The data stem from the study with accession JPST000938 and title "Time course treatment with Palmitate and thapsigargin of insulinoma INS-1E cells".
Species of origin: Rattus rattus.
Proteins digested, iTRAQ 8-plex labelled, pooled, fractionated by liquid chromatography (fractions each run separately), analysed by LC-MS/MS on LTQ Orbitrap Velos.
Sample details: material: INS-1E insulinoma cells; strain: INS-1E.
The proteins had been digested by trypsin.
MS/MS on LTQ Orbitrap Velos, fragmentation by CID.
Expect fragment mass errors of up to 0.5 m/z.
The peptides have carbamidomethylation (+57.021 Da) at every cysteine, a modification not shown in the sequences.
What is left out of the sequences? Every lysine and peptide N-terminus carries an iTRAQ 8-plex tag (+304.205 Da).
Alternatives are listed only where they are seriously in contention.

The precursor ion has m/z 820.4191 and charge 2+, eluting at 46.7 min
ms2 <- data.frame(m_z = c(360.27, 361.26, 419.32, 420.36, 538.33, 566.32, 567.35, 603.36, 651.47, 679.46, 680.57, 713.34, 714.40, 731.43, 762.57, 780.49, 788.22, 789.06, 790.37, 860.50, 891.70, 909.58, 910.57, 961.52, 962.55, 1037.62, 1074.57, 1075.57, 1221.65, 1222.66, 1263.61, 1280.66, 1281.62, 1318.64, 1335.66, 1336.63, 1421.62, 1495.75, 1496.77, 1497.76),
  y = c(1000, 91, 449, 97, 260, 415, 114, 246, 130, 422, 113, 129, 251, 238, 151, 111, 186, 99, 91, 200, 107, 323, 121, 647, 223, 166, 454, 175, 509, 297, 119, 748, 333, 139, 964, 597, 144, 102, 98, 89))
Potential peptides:
#1 NFLTEQGADGAGR | 99%
Elemental formula: C62[13C]7H110N21[15N]O24; Monoisotopic mass: 1638.8269 Da; Intensity explained: 74%; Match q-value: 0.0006
Peak assignments:
  360.27 y4
  1280.66 b9
  961.52 y10
  1221.65 y12
  1074.57 y11
  419.32 b1
  679.46 b3
  566.32 b2
  1281.62 b9+i
  909.58 b5
  1222.66 y12+i
  714.40 y8-NH3
  603.36 y7
  731.43 y8
  962.55 y10+i
  860.50 y9
  1075.57 y11+i
  1037.62 b6
  762.57 b4-H2O
  651.47 a3
  713.34 y8-H2O
  910.57 b5+i
  1263.61 b9-NH3
  567.35 b2+i
  680.57 b3+i
  780.49 b4
  420.36 b1+i
  361.26 y4+i